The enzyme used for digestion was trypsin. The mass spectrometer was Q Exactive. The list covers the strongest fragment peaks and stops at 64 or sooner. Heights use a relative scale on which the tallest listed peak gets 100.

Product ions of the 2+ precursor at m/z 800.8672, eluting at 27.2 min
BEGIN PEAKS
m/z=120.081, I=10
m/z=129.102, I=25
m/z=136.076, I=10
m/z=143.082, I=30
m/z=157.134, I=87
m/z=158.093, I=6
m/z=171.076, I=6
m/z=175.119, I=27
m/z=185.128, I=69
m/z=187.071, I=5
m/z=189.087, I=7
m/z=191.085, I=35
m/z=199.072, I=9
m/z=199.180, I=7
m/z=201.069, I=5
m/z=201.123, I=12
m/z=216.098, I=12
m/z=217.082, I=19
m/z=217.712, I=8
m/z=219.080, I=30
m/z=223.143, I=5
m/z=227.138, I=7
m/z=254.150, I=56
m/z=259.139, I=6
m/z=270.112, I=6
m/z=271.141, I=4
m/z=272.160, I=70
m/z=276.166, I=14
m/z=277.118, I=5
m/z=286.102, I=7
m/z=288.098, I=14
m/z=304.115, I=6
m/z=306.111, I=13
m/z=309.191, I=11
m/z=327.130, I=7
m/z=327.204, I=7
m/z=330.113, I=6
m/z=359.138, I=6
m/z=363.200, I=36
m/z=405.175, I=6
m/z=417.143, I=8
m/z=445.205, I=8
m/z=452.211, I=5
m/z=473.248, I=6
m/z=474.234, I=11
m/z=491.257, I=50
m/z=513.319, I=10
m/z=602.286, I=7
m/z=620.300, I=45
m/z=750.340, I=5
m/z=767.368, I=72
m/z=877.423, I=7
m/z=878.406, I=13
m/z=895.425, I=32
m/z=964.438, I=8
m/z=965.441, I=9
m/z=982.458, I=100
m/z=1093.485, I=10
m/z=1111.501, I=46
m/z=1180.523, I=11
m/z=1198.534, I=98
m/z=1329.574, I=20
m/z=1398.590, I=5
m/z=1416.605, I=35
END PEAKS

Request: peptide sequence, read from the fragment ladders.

The precursor, m/z 800.8672 with charge state 2+, has neutral mass 1599.720 Da.

From the C-terminus, the y series, with water plus one proton (19.018) as its origin:
y1 175.119: +156.101 = R
y2 276.166: +101.047 = T
y3 363.200: +87.034 = S
y4 491.257: +128.057 = Q
y5 620.300: +129.043 = E
y6 767.368: +147.068 = F
y7 895.425: +128.057 = Q
y8 982.458: +87.033 = S
y9 1111.501: +129.043 = E
y10 1198.534: +87.033 = S
y11 1329.574: +131.040 = M
y12 1416.605: +87.031 = S
From the last y ion up to MH+: 184.12 = tentatively A + L/I, order unknown

The b ions, taken from the N-terminus, build up from a proton (1.007):
b2 185.128: +184.121 = tentatively A + L/I, order unknown
b3 272.160: +87.032 = S

These singly charged ions give only part of the sequence: (184.121 Da)SMSESQFEQSTR.

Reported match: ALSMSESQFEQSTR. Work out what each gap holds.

AL weighs 184.121, for the gap of 184.121.
The whole peptide comes to 1599.720 Da, against 1599.720 measured.

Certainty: confident, 99%
Peak labels: 982.458 y8, 1198.534 y10, 157.134 a2, 767.368 y6, 272.160 b3, 185.128 b2, 254.150 b3-H2O, 491.257 y4, 1111.501 y9, 620.300 y5, 363.200 y3, 191.085 int SM-CO, 1416.605 y12, 895.425 y7, 219.080 int SM, 175.119 y1, 1329.574 y11, 217.082 int SE, 276.166 y2, 878.406 y7-NH3, 306.111 int SMS, 201.123 int LS, 216.098 int SQ, 1180.523 y10-H2O, 474.234 y4-NH3, 120.081 immonium F, 1093.485 y9-H2O, 199.072 int SE-H2O, 965.441 y8-NH3, 189.087 int ST, 877.423 y7-H2O, 602.286 y5-H2O, 286.102 int SES-H2O, 304.115 int SES, 473.248 y4-H2O, 158.093 y1-NH3, 171.076 int ST-H2O, 405.175 int QFE, 259.139 y2-NH3, 1398.590 y12-H2O, 201.069 int SM-H2O, 750.340 y6-NH3, 277.118 int FE